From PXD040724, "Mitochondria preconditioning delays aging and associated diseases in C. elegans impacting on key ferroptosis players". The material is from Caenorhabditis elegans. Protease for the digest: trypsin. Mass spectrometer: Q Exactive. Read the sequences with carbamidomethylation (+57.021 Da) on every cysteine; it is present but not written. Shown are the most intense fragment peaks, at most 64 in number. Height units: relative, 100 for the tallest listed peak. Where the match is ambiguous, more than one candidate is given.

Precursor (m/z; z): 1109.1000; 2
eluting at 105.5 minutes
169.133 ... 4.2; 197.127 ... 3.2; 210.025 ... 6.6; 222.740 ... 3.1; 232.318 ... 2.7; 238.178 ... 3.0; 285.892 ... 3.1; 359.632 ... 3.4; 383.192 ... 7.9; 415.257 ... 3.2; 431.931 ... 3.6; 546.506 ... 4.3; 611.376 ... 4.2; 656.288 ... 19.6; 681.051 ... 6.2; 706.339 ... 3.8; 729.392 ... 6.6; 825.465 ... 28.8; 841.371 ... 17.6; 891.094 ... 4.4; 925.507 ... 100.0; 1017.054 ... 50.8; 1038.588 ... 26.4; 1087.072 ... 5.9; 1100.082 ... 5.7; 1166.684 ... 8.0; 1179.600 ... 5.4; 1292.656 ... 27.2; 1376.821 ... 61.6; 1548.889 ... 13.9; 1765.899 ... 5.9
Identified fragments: y7 729.392; y9 925.507; y10 1038.588; y11 1166.684; y13 1376.821; y15 1548.889; y16++ 825.465; b9 841.371; b12 1179.600; p-H2O++ 1100.082; PV-CO internal 169.133; PV internal 197.127; PVAD internal 383.192
Top hit: GQPVADTGDPIKIPVGPETLGR
Est. probability: 90%
Competing matches: nothing close
PTMs: none; Molecular formula: C97H161N27O32; Monoisotopic mass: 2216.1801 Da; Precursor mass error: +2.4 ppm; Intensity explained: 64%; Cleavages seen: 7 of 21; Precursor neutral mass: 2216.185 Da; Order not shown by the fragments: G1-D6, G8-D9, P10-I11, P14-V15, G16-R22